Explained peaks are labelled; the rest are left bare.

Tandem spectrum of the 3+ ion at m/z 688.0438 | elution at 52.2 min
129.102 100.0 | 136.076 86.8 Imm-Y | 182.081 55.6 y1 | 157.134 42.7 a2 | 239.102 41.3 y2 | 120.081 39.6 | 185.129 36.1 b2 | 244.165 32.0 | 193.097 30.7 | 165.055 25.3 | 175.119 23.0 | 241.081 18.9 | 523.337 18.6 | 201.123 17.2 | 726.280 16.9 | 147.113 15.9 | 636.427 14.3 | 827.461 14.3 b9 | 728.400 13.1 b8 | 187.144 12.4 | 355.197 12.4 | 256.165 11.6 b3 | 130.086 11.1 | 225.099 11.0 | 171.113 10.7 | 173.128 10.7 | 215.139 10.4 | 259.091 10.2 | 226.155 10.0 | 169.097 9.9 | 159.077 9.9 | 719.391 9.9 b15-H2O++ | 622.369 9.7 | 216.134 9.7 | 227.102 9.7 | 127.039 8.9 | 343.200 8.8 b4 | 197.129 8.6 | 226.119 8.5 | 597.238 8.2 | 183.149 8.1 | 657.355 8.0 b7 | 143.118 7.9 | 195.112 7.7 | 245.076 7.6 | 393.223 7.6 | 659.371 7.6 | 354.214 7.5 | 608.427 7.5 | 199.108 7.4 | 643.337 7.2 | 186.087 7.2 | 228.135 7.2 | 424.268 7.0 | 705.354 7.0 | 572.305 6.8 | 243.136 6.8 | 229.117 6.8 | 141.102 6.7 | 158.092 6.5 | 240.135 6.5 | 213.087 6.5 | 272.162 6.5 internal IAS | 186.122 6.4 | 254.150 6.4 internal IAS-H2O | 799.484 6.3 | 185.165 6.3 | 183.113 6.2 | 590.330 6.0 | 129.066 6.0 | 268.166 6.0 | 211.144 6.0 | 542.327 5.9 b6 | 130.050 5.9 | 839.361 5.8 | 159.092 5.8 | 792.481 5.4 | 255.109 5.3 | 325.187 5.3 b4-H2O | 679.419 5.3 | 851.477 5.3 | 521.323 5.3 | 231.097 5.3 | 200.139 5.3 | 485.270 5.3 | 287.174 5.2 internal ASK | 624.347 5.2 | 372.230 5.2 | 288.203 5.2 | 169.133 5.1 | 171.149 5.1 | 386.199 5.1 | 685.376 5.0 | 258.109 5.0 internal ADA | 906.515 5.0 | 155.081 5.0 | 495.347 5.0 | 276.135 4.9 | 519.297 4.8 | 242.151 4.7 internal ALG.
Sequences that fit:
1. AIASKADAVKDINASLAALGY (confidence 0.90)
Calculated mass: 2061.1106 Da; Explained intensity: 30%; Backbone bonds with an ion: 9 of 20; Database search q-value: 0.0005; Observed mass: 2061.110 Da; Stretches of unproven order: A1-I2, K5-A6, K10-L19

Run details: The protein sample was treated with trypsin for digestion. Data were collected with HCD fragmentation on Q Exactive.